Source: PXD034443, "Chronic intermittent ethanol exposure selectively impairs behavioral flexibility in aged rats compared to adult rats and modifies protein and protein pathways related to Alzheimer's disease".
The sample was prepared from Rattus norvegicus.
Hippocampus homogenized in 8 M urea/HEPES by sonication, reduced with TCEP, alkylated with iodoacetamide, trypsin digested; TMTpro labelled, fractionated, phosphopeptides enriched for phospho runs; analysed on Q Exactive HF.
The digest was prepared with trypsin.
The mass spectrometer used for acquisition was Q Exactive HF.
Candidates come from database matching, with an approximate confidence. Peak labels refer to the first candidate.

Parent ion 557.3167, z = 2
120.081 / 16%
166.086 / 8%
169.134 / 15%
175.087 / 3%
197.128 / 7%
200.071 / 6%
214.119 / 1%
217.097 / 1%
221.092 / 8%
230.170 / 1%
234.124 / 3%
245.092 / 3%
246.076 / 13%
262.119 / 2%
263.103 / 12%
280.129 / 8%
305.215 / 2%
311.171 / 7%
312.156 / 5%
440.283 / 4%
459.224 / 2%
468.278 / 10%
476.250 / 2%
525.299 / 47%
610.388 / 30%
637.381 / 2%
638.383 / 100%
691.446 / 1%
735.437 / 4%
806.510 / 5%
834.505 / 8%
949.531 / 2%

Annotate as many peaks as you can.
  166.086 y1
  280.129 y2
  476.250 y4
  468.278 b1
  525.299 b2
  638.383 b3
  735.437 b4
  834.505 b5
  262.119 y2-H2O
  263.103 y2-NH3
  459.224 y4-NH3
  440.283 a1
  610.388 a3
  806.510 a5
  169.134 internal PV-CO
  197.128 internal PV
  214.119 internal VN
  311.171 internal PVN
  120.081 imm F
  305.215 cleaved tag

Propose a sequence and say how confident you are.
(+304.21)-YGLPVNF 0.99